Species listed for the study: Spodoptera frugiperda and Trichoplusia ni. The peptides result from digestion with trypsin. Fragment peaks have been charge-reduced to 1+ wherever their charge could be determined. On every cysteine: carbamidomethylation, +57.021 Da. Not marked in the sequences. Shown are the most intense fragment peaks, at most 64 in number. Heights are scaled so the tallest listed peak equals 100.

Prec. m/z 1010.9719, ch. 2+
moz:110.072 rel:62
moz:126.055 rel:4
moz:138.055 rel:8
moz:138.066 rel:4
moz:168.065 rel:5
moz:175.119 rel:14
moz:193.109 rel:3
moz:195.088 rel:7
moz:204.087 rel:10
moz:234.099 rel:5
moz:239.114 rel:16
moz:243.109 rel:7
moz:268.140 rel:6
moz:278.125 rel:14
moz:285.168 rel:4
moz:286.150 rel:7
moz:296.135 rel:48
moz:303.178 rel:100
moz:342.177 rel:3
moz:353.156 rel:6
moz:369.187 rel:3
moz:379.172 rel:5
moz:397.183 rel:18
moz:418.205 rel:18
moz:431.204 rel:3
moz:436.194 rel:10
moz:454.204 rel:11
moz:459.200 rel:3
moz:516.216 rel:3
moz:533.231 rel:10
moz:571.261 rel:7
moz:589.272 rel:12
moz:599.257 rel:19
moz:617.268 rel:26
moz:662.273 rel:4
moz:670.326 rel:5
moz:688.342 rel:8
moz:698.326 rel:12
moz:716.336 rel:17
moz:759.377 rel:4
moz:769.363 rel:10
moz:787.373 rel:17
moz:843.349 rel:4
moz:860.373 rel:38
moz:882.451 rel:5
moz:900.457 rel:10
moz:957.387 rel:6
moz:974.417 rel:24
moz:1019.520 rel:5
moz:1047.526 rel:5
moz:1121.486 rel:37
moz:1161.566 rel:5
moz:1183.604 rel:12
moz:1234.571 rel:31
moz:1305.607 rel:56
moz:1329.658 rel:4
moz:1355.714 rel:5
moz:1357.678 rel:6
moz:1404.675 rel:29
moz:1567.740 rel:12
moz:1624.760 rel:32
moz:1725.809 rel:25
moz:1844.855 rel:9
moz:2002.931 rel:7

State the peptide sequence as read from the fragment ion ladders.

The 2+ precursor ion, m/z 1010.9719, has neutral mass 2019.929 Da.

The y series is read from the C-terminus and starts from water plus a proton (19.018):
y1 175.119: +156.101 = R
y2 303.178: +128.059 = Q
y3 418.205: +115.027 = D
y4 533.231: +115.026 = D
y5 662.273: +129.042 = E
y7 860.373: +198.100 = perhaps P + T (order unknown)
y8 974.417: +114.044 = N
y9 1121.486: +147.069 = F
y10 1234.571: +113.085 = L/I
y11 1305.607: +71.036 = A
y12 1404.675: +99.068 = V
y13 1567.740: +163.065 = Y
y14 1624.760: +57.020 = G
y15 1725.809: +101.049 = T
From the final y ion to the whole peptide (MH+): 295.13 = unidentified residues

We read the b series from the N-terminus, starting from a proton (1.007):
b 296.135: +295.128 = unidentified residues
b 397.183: +101.048 = T
b 454.204: +57.021 = G
b 617.268: +163.064 = Y
b 716.336: +99.068 = V
b 787.373: +71.037 = A
b 900.457: +113.084 = L/I
b 1047.526: +147.069 = F
b 1161.566: +114.040 = N

Result: (295.128 Da)TGYVALFN(198.100 Da)EDDQR, incomplete where a mass is shown. Each L may be isoleucine.

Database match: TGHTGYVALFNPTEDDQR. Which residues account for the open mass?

295.128 Da is TGH, whose residues add up to 295.128.
198.100 Da is PT, whose residues add up to 198.100.
Peptide mass: 2019.929 Da (calculated).

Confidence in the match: high, 99%
Peak labels:
  110.072 Imm-H
  175.119 y1
  195.088 int GH
  239.114 int HT
  268.140 a3
  278.125 b3-H2O
  285.168 y2-H2O
  286.150 y2-NH3
  296.135 b3
  303.178 y2
  353.156 int GHTG
  369.187 a4
  379.172 b4-H2O
  397.183 b4
  418.205 y3
  436.194 b5-H2O
  454.204 b5
  459.200 int HTGY
  533.231 y4
  589.272 a6
  599.257 b6-H2O
  617.268 b6
  662.273 y5
  688.342 a7
  698.326 b7-H2O
  716.336 b7
  759.377 a8
  769.363 b8-H2O
  787.373 b8
  843.349 y7-NH3
  860.373 y7
  882.451 b9-H2O
  900.457 b9
  957.387 y8-NH3
  974.417 y8
  1047.526 b10
  1121.486 y9
  1161.566 b11
  1234.571 y10
  1305.607 y11
  1404.675 y12
  1567.740 y13
  1624.760 y14
  1725.809 y15
  1844.855 y16-H2O